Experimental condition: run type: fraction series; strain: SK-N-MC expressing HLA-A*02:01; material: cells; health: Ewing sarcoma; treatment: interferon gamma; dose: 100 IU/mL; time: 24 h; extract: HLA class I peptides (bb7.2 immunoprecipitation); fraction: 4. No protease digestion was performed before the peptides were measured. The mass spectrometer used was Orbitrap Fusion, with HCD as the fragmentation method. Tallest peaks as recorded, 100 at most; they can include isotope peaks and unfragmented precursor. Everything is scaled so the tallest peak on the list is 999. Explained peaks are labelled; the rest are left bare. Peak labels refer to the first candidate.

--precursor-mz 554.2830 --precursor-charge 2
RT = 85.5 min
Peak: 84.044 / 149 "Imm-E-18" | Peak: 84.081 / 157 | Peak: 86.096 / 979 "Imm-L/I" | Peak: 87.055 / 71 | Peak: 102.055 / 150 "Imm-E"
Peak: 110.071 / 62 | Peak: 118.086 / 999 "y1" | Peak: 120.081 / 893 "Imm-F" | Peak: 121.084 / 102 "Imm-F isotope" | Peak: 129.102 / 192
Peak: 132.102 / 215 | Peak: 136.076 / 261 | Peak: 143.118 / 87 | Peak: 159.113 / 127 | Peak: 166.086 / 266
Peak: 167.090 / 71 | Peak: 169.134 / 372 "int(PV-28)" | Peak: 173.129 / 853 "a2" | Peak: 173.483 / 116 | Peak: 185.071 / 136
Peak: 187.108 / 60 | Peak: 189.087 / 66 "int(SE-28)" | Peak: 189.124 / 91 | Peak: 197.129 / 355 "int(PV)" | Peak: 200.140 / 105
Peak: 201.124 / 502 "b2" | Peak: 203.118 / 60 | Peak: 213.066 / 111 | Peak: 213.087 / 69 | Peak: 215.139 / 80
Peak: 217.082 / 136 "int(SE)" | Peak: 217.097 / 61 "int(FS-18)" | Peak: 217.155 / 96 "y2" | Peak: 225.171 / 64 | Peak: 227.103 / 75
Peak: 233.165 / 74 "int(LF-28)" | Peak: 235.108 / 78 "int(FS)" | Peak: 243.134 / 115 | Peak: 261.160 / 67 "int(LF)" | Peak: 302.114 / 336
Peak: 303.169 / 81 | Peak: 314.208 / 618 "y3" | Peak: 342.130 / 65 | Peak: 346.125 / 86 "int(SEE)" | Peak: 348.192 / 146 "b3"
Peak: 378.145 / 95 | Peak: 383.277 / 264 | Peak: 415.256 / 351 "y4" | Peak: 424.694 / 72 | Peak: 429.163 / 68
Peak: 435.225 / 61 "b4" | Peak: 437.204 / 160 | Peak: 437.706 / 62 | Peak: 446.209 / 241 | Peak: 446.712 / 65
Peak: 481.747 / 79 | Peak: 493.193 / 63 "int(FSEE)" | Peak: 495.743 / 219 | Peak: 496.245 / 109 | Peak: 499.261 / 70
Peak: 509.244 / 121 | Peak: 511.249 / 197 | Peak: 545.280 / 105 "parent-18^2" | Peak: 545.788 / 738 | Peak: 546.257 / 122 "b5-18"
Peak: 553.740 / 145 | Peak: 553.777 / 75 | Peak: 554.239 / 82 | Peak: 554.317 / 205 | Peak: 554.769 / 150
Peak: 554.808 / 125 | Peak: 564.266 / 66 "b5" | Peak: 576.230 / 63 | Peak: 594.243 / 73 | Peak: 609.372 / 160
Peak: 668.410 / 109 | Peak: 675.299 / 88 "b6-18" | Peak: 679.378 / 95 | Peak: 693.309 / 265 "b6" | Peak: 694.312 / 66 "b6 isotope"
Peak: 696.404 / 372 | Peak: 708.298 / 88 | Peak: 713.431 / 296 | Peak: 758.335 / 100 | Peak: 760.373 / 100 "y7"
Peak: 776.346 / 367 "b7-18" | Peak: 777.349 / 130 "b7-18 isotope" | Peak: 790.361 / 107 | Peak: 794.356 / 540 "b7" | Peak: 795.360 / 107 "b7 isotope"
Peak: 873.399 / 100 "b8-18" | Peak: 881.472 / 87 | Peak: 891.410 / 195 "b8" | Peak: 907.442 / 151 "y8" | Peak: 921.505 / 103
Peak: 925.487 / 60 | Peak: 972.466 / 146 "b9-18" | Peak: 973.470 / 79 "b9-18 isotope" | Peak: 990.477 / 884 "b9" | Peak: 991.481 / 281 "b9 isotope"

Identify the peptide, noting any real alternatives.
  SLFSEETPVV - 0.99

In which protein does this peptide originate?
Renin receptor (ATP6AP2, O75787), residues 115 to 124.

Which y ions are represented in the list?
y1, y2, y3, y4, y7 and y8.

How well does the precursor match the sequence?
Computed m/z 554.2821, giving +1.7 ppm error.